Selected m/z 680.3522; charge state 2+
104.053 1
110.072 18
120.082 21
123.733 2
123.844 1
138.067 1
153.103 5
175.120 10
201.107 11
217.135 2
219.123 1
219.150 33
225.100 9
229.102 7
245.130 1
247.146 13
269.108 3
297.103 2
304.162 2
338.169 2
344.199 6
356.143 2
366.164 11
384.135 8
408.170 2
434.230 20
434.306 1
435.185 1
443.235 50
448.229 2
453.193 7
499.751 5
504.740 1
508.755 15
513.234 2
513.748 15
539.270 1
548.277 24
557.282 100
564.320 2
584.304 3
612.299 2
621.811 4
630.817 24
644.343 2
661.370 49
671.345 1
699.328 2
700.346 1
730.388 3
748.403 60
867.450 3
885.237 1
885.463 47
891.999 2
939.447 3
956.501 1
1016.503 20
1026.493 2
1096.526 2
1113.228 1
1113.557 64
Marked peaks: 175.120 y(1) | 304.162 y(2) | 564.320 y(4) | 661.370 y(5) | 748.403 y(6) | 885.463 y(7) | 443.235 y(7)^2 | 1016.503 y(8) | 508.755 y(8)^2 | 1113.557 y(9) | 557.282 y(9)^2 | 630.817 y(10)^2 | 247.146 b(2) | 344.199 b(3) | 612.299 b(5) | 699.328 b(6) | 644.343 y(5)-NH3 | 730.388 y(6)-H2O | 867.450 y(7)-H2O | 434.230 y(7)-H2O^2 | 499.751 y(8)-H2O^2 | 1096.526 y(9)-NH3 | 548.277 y(9)-H2O^2 | 621.811 y(10)-H2O^2 | 219.150 a(2) | 584.304 a(5) | 671.345 p-H2O^2 | 201.107 internal PM-CO | 217.135 internal FP-CO | 225.100 internal HS | 229.102 internal PM | 245.130 internal FP | 269.108 internal MH | 356.143 internal MHS | 366.164 internal PMH | 453.193 internal PMHS | 513.234 internal FPMH | 104.053 immonium M | 110.072 immonium H | 120.082 immonium F
Assignment: VFPMHSPFIER [99%]
Molecular formula: C64H94N16O15S | Calculated mass: 1358.6805 Da | Mass error: +6.8 ppm | Bonds covered: 9 of 10 | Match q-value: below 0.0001 | Protein match: Large ribosomal subunit protein bL19 (rplS, A0A4P6HJE3) | Precursor neutral mass: 1358.690 Da | Order taken from the database: F8-I9

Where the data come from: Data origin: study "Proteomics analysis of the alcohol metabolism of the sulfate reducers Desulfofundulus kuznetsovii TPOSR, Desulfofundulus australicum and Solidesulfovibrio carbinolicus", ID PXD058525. Experimental condition: material: cells; genotype: wild type; treatment: electron donor: ethanol; dose: 20 mM; medium: sulfate basal medium with cobalt and vitamin B12; time: mid-exponential phase. Peptides were produced with trypsin as the protease. Peptides were fragmented with HCD and the spectra were recorded on Orbitrap Exploris 480.